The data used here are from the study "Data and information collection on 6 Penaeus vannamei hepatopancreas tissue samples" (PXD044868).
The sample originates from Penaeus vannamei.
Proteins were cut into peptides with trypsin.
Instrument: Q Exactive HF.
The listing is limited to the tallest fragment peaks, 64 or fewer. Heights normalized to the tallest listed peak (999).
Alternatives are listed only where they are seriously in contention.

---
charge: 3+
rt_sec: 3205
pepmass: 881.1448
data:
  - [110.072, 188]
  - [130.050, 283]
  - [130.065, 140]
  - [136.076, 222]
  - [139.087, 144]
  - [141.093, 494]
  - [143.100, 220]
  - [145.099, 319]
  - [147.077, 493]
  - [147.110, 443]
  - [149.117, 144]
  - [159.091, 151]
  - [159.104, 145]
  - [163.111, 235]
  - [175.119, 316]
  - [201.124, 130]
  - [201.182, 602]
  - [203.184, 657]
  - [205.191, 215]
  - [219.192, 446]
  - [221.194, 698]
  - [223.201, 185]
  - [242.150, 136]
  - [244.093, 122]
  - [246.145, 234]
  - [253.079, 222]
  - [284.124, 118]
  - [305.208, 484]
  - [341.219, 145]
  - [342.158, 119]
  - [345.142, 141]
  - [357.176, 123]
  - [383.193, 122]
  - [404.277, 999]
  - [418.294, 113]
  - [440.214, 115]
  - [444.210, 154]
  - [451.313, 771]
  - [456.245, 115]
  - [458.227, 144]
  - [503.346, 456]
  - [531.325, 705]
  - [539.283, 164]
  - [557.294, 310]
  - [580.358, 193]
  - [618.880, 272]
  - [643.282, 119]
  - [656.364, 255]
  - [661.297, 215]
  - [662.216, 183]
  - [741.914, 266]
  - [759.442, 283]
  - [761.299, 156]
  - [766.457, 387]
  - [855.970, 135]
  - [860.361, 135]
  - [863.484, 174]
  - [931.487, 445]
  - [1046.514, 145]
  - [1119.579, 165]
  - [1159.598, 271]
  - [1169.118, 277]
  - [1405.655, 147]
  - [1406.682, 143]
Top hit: [iTRAQ8plex]-VVWK[iTRAQ8plex]DMDLDGDLDALTAR
Probability: 99%
Mods: an iTRAQ 8-plex tag on the N-terminus and an iTRAQ 8-plex tag on K4; Molecular formula: C102[13C]14H189N29[15N]2O36S; Calculated mass: 2640.4043 Da; Precursor mass error: +3.1 ppm; Source protein: VCBS repeat-containing protein (C7M84_000902, A0A423TV81); Residues: 122-139; Observed mass: 2640.413 Da; Order not shown by the fragments: W3-D5, M6-D7, G10-D11, L12-D13, A14-A17
Assignments: y1+ (175.119); y5+ (531.325); y7+ (759.442); y9+ (931.487); y10+ (1046.514); y11+ (1159.598); y13+ (1405.655); y17++ (1119.579); b1+ (404.277); b2+ (503.346); b5++ (618.880); b7++ (741.914); b9++ (855.970); imm. W (159.091)